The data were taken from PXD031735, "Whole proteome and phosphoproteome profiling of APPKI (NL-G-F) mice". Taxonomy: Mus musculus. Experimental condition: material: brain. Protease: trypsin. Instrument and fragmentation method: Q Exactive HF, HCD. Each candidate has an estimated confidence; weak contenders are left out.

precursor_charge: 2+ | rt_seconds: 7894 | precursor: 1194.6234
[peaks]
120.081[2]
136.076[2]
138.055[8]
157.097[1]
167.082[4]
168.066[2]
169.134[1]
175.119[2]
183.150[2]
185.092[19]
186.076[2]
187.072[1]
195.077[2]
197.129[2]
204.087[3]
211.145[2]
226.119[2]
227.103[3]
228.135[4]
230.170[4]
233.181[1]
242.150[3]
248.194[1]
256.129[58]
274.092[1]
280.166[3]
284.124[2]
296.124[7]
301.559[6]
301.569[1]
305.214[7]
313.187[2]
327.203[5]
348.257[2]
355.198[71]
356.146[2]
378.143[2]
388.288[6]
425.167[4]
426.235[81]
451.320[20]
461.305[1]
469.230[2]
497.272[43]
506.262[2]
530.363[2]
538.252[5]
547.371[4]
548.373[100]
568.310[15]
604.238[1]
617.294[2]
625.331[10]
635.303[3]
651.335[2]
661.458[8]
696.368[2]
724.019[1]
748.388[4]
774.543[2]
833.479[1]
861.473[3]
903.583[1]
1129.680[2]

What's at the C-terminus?
K, lysine.

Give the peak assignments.
| m/z | ion |
|---|---|
| 451.320 | y(1) |
| 548.373 | y(2) |
| 661.458 | y(3) |
| 774.543 | y(4) |
| 903.583 | y(5) |
| 1129.680 | y(7) |
| 185.092 | b(2) |
| 256.129 | b(3) |
| 355.198 | b(4) |
| 426.235 | b(5) |
| 497.272 | b(6) |
| 568.310 | b(7) |
| 625.331 | b(8) |
| 696.368 | b(9) |
| 530.363 | y(2)-18 |
| 833.479 | y(13)-98(2+) |
| 167.082 | b(2)-18 |
| 157.097 | a(2) |
| 228.135 | a(3) |
| 327.203 | a(4) |
| 183.150 | internal-PL-28 |
| 187.072 | internal-GE |
| 211.145 | internal-PL |
| 227.103 | internal-EP |
| 242.150 | internal-AAV |
| 284.124 | internal-GEP |
| 313.187 | internal-AAVA |
| 356.146 | internal-PEE |
| 378.143 | internal-PLS[Phospho] |
| 469.230 | internal-PEEL |
| 604.238 | internal-PLS[Phospho]PE |
| 305.214 | whole tag |

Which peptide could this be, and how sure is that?
[Acetyl]-AAAVAAAGAGEPLS[Phospho]PEELLPK[TMTpro]
Match probability: 99%